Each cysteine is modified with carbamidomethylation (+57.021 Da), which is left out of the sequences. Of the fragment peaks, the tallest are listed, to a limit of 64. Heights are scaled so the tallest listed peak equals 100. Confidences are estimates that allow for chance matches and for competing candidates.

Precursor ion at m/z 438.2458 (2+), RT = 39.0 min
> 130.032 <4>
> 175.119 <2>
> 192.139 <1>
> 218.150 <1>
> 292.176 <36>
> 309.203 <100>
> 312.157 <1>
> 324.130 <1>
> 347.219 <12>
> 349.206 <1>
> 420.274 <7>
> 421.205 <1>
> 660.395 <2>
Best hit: SQDTLLAK, highly likely
Formula: C37H66N10O14; Monoisotopic mass: 874.4760 Da; Share of listed intensity explained: 2%; Cleavages seen: 2 of 7; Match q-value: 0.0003; Protein: Uncharacterized protein Rv1366 (Rv1366, P9WLZ5); Position in protein: 80-87; Species: Mycobacterium tuberculosis; Neutral mass: 874.477 Da; Residues whose order the peaks leave open: S1-Q2, D3-L6, A7-K8
Fragment matches: 218.150 is y2 | 660.395 is y6

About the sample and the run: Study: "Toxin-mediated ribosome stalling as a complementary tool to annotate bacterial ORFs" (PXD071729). Species: Mycobacterium tuberculosis H37Rv. The digestion used trypsin. The data come from Orbitrap Eclipse.